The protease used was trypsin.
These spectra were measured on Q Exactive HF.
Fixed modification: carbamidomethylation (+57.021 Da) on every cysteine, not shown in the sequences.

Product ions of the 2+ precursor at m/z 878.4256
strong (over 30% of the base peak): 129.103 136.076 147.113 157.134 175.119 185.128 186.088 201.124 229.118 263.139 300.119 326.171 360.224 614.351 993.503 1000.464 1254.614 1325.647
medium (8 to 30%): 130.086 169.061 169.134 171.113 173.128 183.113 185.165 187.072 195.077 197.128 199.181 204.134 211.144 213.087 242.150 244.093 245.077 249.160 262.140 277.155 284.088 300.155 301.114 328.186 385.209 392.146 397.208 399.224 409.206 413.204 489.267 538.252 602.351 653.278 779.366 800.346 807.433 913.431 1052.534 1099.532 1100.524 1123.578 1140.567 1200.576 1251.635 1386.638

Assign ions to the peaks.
[(147.113, "y1 +K"), (262.140, "y2 +D"), (409.206, "y3 +F"), (538.252, "y4 +E"), (653.278, "y5 +D"), (800.346, "y6 +F"), (913.431, "y7 +L"), (1000.464, "y8 +S"), (1099.532, "y9 +V"), (1200.576, "y10 +T"), (1386.638, "y12 +DA"), (185.128, "b2 +AI"), (242.150, "b3 +G"), (129.103, "y1-H2O"), (130.086, "y1-NH3"), (157.134, "a2"), (301.114, "internal-GQD"), (392.146, "internal-FDE")]

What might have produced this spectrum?
1. AIGQDATVSLFDEFDK [high]
Another precursor seems to contribute: DIVAESPDLVIVGGGIANADDPVEAAK, 3+, precursor 879.12. Ions: b2 229.118, b3 328.186, b4 399.224, y6 614.351, y11 1100.524